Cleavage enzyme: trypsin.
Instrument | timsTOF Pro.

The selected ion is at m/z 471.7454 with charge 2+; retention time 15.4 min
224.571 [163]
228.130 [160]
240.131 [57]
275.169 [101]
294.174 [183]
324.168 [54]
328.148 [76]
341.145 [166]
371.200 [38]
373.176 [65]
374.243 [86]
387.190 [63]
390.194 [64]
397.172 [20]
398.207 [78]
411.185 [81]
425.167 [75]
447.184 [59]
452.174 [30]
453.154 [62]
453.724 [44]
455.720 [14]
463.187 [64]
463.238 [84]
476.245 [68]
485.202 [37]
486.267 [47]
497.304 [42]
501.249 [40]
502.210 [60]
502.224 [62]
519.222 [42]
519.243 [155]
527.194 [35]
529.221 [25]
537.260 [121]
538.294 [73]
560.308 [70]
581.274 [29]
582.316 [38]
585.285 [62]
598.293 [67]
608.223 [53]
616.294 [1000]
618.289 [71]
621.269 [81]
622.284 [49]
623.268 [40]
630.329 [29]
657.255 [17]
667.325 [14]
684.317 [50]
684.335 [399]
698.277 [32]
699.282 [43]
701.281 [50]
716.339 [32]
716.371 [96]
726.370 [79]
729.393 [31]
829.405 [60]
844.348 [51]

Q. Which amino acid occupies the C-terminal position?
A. It is lysine (K).

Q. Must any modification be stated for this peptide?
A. No, none to report.

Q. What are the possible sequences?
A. LNVPENEK
Estimated probability: 98%

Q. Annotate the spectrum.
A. 228.130 -> b2+ | 341.145 -> internal-PEN | 373.176 -> y3-NH3+ | 390.194 -> y3+ | 463.238 -> prec-NH3++ | 502.210 -> y4-NH3+ | 519.243 -> y4+ | 598.293 -> y5-H2O+ | 616.294 -> y5+ | 829.405 -> y7+

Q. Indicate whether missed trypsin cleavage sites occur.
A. None present.